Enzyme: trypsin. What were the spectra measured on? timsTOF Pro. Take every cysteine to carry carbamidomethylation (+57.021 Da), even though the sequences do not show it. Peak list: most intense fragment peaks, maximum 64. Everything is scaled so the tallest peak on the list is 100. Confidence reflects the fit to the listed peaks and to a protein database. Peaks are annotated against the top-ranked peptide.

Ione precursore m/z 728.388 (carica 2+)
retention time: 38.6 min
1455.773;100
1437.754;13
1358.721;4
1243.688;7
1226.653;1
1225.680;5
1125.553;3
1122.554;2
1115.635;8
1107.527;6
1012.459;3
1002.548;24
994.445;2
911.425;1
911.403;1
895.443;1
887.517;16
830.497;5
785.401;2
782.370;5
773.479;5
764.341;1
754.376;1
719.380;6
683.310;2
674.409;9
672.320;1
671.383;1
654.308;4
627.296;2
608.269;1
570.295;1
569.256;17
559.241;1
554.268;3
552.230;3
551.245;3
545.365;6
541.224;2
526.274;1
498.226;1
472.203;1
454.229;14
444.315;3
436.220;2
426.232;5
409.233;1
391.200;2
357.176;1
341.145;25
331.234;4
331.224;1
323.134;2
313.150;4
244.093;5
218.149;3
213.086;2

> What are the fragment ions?
213.086 b2 | 218.149 y2 | 244.093 int(DQ) | 313.150 a3 | 323.134 b3-H2O | 331.234 y3 | 341.145 b3 | 357.176 int(DQL) | 426.232 a4 | 436.220 b4-H2O | 444.315 y4 | 454.229 b4 | 472.203 int(DQLD) | 545.365 y5 | 551.245 b5-H2O | 552.230 b5-NH3 | 569.256 b5 | 608.269 b6-H2O | 674.409 y6 | 719.380 precursor-H2O²⁺ | 754.376 a8 | 773.479 y7 | 782.370 b8 | 830.497 y8 | 887.517 y9 | 911.403 b9 | 994.445 b10-H2O | 1002.548 y10 | 1012.459 b10 | 1107.527 b11-H2O | 1115.635 y11 | 1125.553 b11 | 1225.680 y12-H2O | 1226.653 y12-NH3 | 1243.688 y12 | 1358.721 y13 | 1455.773 precursor

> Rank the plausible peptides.
PDQLDGGVETLLAK
Chance of being right: 0.99

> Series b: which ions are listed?
b2, b3, b4, b5, b8, b9, b10 and b11.

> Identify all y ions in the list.
y2, y3, y4, y5, y6, y7, y8, y9, y10, y11, y12 and y13.

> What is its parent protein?
Chaperone protein ClpB (clpB, Q9A9T4), residues 57 to 70.